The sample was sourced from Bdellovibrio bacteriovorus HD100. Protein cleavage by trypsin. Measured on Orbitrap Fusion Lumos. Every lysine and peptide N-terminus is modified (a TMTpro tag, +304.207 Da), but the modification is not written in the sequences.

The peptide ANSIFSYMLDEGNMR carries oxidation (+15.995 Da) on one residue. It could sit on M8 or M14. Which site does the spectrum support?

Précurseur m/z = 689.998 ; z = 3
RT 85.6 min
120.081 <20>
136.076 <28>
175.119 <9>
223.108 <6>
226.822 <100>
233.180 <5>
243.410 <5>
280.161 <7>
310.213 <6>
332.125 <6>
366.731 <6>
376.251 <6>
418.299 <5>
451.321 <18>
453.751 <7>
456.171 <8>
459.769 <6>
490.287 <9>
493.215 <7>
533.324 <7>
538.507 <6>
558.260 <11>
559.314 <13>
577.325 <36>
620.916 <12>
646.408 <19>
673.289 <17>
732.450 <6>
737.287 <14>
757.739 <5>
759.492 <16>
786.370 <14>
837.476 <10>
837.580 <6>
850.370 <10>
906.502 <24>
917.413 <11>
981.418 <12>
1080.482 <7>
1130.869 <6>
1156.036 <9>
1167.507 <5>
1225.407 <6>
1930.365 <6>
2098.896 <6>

The site is M14: ANSIFSYMLDEGNM(ox)R. Modification at M14 explains y4+ at 493.215, y6+ at 737.287 and y7+ at 850.370; modification at M8 does not.

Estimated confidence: confident
Ions assigned:
120.08,imm. F
136.08,imm. Y
175.12,y1+
376.25,b1+
493.22,y4+
558.26,y5-CH4SO+
559.31,b3-H2O+
577.33,b3+
673.29,y6-CH4SO+
737.29,y6+
786.37,y7-CH4SO+
837.48,b5+
850.37,y7+
906.50,b6-H2O+
917.41,y8-CH4SO+
981.42,y8+
1080.48,y9-CH4SO+
1167.51,y10-CH4SO+